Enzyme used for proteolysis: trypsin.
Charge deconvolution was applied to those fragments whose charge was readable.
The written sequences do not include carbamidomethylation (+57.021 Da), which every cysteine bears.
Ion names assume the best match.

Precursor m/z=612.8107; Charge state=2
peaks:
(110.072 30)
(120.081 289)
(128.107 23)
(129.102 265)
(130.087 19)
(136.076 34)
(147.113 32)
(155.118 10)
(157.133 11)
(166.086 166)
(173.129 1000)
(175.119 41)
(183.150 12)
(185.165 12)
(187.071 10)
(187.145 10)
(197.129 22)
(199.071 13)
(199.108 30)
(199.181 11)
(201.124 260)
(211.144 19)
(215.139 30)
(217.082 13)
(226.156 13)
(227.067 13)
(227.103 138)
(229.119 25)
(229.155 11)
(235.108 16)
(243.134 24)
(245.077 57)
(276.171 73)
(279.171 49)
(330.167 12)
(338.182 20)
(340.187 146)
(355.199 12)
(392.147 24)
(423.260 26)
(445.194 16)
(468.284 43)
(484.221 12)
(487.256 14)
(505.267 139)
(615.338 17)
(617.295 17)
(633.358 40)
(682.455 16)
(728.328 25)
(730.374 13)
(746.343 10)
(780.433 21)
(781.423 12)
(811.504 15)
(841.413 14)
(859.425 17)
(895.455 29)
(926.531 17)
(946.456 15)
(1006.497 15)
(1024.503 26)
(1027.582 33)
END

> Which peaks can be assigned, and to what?
166.086: y1 +F
279.171: y2 +L
505.267: y4 +PE
633.358: y5 +K
780.433: y6 +F
895.455: y7 +D
1024.503: y8 +E
201.124: b2 +SL
330.167: b3 +E
445.194: b4 +D
946.456: b8
487.256: y4-H2O
1006.497: y8-H2O
173.129: a2
199.108: int(PE-CO)
215.139: int(LE-CO)
217.082: int(ED-CO)
226.156: int(KP)
227.067: int(ED-H2O)
227.103: int(PE)
243.134: int(LE)
245.077: int(ED)
276.171: int(FK)
340.187: int(PEL)
355.199: int(KPE)
392.147: int(EDF)
468.284: int(KPEL)
120.081: imm. F

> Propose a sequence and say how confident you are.
SLEDFKPELF [high]

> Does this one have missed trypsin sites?
No missed sites.

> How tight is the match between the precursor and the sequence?
Computed m/z 612.8110, giving -0.5 ppm error.

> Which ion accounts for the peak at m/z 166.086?
Identity of m/z 166.086: y1 - the last residue (F), charge 1+.